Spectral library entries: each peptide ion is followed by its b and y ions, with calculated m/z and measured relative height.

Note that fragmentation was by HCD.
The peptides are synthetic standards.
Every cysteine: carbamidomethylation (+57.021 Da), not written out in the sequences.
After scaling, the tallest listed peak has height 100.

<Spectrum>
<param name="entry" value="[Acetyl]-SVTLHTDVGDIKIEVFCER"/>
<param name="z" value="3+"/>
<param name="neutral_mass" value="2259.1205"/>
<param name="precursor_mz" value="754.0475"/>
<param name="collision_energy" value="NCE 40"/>
<peak_list>
<peak MZ="175.119" y="53.0" ann="y1"/>
<peak MZ="229.118" y="17.0" ann="b2"/>
<peak MZ="304.162" y="7.0" ann="y2"/>
<peak MZ="330.166" y="30.0" ann="b3"/>
<peak MZ="443.250" y="3.0" ann="b4"/>
<peak MZ="464.192" y="13.0" ann="y3"/>
<peak MZ="540.779" y="5.0" ann="y8^2"/>
<peak MZ="580.309" y="23.0" ann="b5"/>
<peak MZ="611.261" y="39.0" ann="y4"/>
<peak MZ="681.357" y="11.0" ann="b6"/>
<peak MZ="710.329" y="58.0" ann="y5"/>
<peak MZ="732.879" y="3.0" ann="y12^2"/>
<peak MZ="796.384" y="22.0" ann="b7"/>
<peak MZ="839.372" y="100.0" ann="y6"/>
<peak MZ="895.452" y="11.0" ann="b8"/>
<peak MZ="909.446" y="3.0" ann="y15^2"/>
<peak MZ="952.473" y="92.0" ann="b9"/>
<peak MZ="1067.500" y="26.0" ann="b10"/>
<peak MZ="1080.551" y="24.0" ann="y8"/>
<peak MZ="1180.584" y="4.0" ann="b11"/>
<peak MZ="1193.635" y="12.0" ann="y9"/>
<peak MZ="1308.679" y="5.0" ann="b12"/>
<peak MZ="1365.683" y="6.0" ann="y11"/>
<peak MZ="1579.778" y="5.0" ann="y13"/>
</peak_list>
</Spectrum>

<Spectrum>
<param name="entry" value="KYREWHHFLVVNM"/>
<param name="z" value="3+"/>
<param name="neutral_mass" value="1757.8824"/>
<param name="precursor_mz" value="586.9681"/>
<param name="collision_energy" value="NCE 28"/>
<peak_list>
<peak MZ="150.058" y="35.0" ann="y1"/>
<peak MZ="264.101" y="25.0" ann="y2"/>
<peak MZ="363.170" y="2.0" ann="y3"/>
<peak MZ="450.727" y="2.0" ann="b6^2"/>
<peak MZ="519.257" y="9.0" ann="b7^2"/>
<peak MZ="577.309" y="2.0" ann="b4"/>
<peak MZ="592.791" y="26.0" ann="b8^2"/>
<peak MZ="649.333" y="57.0" ann="b9^2"/>
<peak MZ="698.867" y="100.0" ann="b10^2"/>
<peak MZ="748.401" y="62.0" ann="b11^2"/>
<peak MZ="763.389" y="2.0" ann="b5"/>
<peak MZ="805.423" y="58.0" ann="b12^2"/>
<peak MZ="900.448" y="5.0" ann="b6"/>
<peak MZ="1037.506" y="3.0" ann="b7"/>
</peak_list>
</Spectrum>

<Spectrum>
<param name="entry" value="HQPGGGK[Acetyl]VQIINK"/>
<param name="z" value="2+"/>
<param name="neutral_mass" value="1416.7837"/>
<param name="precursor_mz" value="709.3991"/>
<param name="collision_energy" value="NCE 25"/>
<peak_list>
<peak MZ="147.113" y="1.0" ann="y1"/>
<peak MZ="261.156" y="6.0" ann="y2"/>
<peak MZ="266.125" y="69.0" ann="b2"/>
<peak MZ="374.240" y="4.0" ann="y3"/>
<peak MZ="466.241" y="2.0" ann="b9^2"/>
<peak MZ="487.324" y="2.0" ann="y4"/>
<peak MZ="522.783" y="5.0" ann="b10^2"/>
<peak MZ="576.840" y="4.0" ann="y11^2"/>
<peak MZ="579.325" y="1.0" ann="b11^2"/>
<peak MZ="615.382" y="3.0" ann="y5"/>
<peak MZ="640.870" y="9.0" ann="y12^2"/>
<peak MZ="704.347" y="1.0" ann="b7"/>
<peak MZ="714.451" y="2.0" ann="y6"/>
<peak MZ="803.416" y="2.0" ann="b8"/>
<peak MZ="931.474" y="3.0" ann="b9"/>
<peak MZ="1044.558" y="4.0" ann="b10"/>
<peak MZ="1055.621" y="1.0" ann="y10"/>
<peak MZ="1152.674" y="100.0" ann="y11"/>
<peak MZ="1157.643" y="5.0" ann="b11"/>
</peak_list>
</Spectrum>

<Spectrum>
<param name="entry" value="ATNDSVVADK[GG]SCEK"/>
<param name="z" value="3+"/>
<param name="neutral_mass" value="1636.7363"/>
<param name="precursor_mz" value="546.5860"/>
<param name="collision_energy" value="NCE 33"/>
<peak_list>
<peak MZ="147.113" y="7.0" ann="y1"/>
<peak MZ="173.092" y="27.0" ann="b2"/>
<peak MZ="276.155" y="4.0" ann="y2"/>
<peak MZ="383.182" y="7.0" ann="y5^2"/>
<peak MZ="402.162" y="4.0" ann="b4"/>
<peak MZ="436.186" y="14.0" ann="y3"/>
<peak MZ="440.695" y="9.0" ann="y6^2"/>
<peak MZ="476.214" y="18.0" ann="y7^2"/>
<peak MZ="489.194" y="3.0" ann="b5"/>
<peak MZ="523.218" y="41.0" ann="y4"/>
<peak MZ="525.748" y="21.0" ann="y8^2"/>
<peak MZ="575.282" y="3.0" ann="y9^2"/>
<peak MZ="588.262" y="6.0" ann="b6"/>
<peak MZ="618.798" y="6.0" ann="y10^2"/>
<peak MZ="676.312" y="10.0" ann="y11^2"/>
<peak MZ="687.331" y="2.0" ann="b7"/>
<peak MZ="733.333" y="8.0" ann="y12^2"/>
<peak MZ="765.356" y="27.0" ann="y5"/>
<peak MZ="783.857" y="2.0" ann="y13^2"/>
<peak MZ="880.383" y="47.0" ann="y6"/>
<peak MZ="951.420" y="100.0" ann="y7"/>
<peak MZ="1050.488" y="72.0" ann="y8"/>
<peak MZ="1149.557" y="12.0" ann="y9"/>
<peak MZ="1236.589" y="9.0" ann="y10"/>
<peak MZ="1351.616" y="2.0" ann="y11"/>
</peak_list>
</Spectrum>

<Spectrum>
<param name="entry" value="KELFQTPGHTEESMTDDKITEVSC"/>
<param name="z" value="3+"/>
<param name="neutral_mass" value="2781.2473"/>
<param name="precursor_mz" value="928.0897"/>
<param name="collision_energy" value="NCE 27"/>
<peak_list>
<peak MZ="179.048" y="68.0" ann="y1"/>
<peak MZ="258.145" y="5.0" ann="b2"/>
<peak MZ="266.081" y="100.0" ann="y2"/>
<peak MZ="365.149" y="16.0" ann="y3"/>
<peak MZ="371.229" y="7.0" ann="b3"/>
<peak MZ="494.192" y="6.0" ann="y4"/>
<peak MZ="518.297" y="7.0" ann="b4"/>
<peak MZ="519.772" y="17.0" ann="b9^2"/>
<peak MZ="570.296" y="17.0" ann="b10^2"/>
<peak MZ="595.239" y="7.0" ann="y5"/>
<peak MZ="634.817" y="16.0" ann="b11^2"/>
<peak MZ="646.356" y="7.0" ann="b5"/>
<peak MZ="699.338" y="25.0" ann="b12^2"/>
<peak MZ="742.854" y="18.0" ann="b13^2"/>
<peak MZ="747.404" y="21.0" ann="b6"/>
<peak MZ="808.375" y="11.0" ann="b14^2"/>
<peak MZ="858.898" y="10.0" ann="b15^2"/>
<peak MZ="901.478" y="6.0" ann="b8"/>
<peak MZ="916.412" y="22.0" ann="b16^2"/>
<peak MZ="951.445" y="9.0" ann="y8"/>
<peak MZ="973.925" y="20.0" ann="b17^2"/>
<peak MZ="1018.433" y="17.0" ann="y18^2"/>
<peak MZ="1037.973" y="11.0" ann="b18^2"/>
<peak MZ="1066.472" y="7.0" ann="y9"/>
<peak MZ="1068.957" y="10.0" ann="y19^2"/>
<peak MZ="1094.515" y="19.0" ann="b19^2"/>
<peak MZ="1145.039" y="9.0" ann="b20^2"/>
<peak MZ="1167.520" y="18.0" ann="y10"/>
<peak MZ="1206.520" y="7.0" ann="y21^2"/>
<peak MZ="1209.560" y="26.0" ann="b21^2"/>
<peak MZ="1259.094" y="50.0" ann="b22^2"/>
<peak MZ="1263.062" y="12.0" ann="y22^2"/>
<peak MZ="1298.560" y="6.0" ann="y11"/>
<peak MZ="1302.610" y="25.0" ann="b23^2"/>
<peak MZ="1327.583" y="7.0" ann="y23^2"/>
<peak MZ="1385.592" y="11.0" ann="y12"/>
<peak MZ="1514.635" y="5.0" ann="y13"/>
<peak MZ="1643.677" y="3.0" ann="y14"/>
<peak MZ="1744.725" y="5.0" ann="y15"/>
</peak_list>
</Spectrum>